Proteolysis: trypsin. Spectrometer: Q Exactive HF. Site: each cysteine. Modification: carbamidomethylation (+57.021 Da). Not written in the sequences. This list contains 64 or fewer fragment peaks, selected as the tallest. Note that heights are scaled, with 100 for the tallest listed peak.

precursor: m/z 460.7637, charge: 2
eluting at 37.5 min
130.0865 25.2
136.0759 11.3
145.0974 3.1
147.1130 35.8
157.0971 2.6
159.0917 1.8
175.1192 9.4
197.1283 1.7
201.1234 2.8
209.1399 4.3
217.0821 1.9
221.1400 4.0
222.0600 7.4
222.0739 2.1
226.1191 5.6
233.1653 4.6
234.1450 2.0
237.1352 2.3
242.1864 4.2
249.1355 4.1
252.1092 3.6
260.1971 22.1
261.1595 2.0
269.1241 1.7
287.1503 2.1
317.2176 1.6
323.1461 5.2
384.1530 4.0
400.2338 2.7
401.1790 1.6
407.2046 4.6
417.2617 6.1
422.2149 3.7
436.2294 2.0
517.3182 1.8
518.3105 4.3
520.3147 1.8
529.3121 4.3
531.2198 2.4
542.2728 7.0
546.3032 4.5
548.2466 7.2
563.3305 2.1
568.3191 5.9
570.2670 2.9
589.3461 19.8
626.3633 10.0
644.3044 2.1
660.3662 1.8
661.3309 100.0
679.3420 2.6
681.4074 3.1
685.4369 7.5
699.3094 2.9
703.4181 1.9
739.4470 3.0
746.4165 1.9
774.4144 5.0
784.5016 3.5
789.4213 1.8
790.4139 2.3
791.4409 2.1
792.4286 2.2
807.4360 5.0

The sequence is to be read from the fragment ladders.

Precursor m/z = 460.7637, charge = 2+, neutral mass = 919.513 Da.

From a start of water plus a proton (19.018), the y ions read from the C-terminal end:
y1 147.1130: +128.0952 = K
y2 260.1971: +113.0841 = L/I
y? 660.3662: +400.1691 = a gap of unknown composition
y? 807.4360: +147.0698 = F
Last y ion to MH+: 113.08 = L/I

b series | from N-terminus | start H+ (1.007):
b2 261.1595: +260.1522 = a gap that may be F + L/I (this step gives no order)
b3 417.2617: +156.1022 = R
b4 546.3032: +129.0415 = E
b5 661.3309: +115.0277 = D
b6 774.4144: +113.0835 = L/I
Remaining mass between the last b ion and MH+ - H2O: 128.10 = K

Peptide match LFREDIK; calc. mass 919.513 Da. The steps do not tell L from I, so the letters chosen there are not shown by the ladders.

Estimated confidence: almost certain
Annotated peaks:
130.0865,y1-NH3
147.1130,y1
233.1653,a2
242.1864,y2-H2O
260.1971,y2
261.1595,b2
400.2338,b3-NH3
401.1790,int. RED
417.2617,b3
518.3105,a4
546.3032,b4
548.2466,int. FRED
644.3044,b5-NH3
660.3662,y5
661.3309,b5
746.4165,a6
774.4144,b6
789.4213,y6-H2O
790.4139,y6-NH3
807.4360,y6